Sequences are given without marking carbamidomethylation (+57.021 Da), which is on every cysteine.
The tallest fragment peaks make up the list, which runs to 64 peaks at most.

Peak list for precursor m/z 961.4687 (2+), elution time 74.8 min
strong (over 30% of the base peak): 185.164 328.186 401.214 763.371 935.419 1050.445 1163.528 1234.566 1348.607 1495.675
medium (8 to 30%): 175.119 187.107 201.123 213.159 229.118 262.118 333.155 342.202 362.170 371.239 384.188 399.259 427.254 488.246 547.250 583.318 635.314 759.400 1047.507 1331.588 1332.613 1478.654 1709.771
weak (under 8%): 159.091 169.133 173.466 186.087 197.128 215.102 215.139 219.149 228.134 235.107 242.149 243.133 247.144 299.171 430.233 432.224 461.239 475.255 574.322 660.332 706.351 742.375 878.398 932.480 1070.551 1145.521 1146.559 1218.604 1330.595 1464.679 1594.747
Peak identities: 175.12 y1, 186.09 internal NA, 187.11 internal VD-CO, 201.12 internal DI-CO, 215.10 internal VD, 229.12 internal DI, 235.11 internal FS, 262.12 internal FN, 299.17 internal NAL, 328.19 internal VDI, 333.16 internal FNA, 384.19 y3-NH3, 399.26 a4, 401.21 y3, 427.25 b4, 475.26 internal VDIF, 488.25 y4, 574.32 b5, 635.31 y5, 706.35 y6, 742.38 b7-NH3, 759.40 b7, 763.37 y7, 878.40 y8, 935.42 y9, 1050.45 y10, 1145.52 y11-H2O, 1163.53 y11, 1234.57 y12, 1330.60 y13-H2O, 1331.59 y13-NH3, 1348.61 y13, 1478.65 y14-NH3, 1495.68 y14
Rank 1: VVDIFNALDGDGAFSPER - secure
PTMs: none
Chemical formula: C85H128N22O29
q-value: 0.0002

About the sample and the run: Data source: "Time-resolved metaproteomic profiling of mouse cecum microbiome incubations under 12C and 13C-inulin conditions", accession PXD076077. Proteolysis: trypsin. Fragmentation: HCD; instrument: Orbitrap Fusion.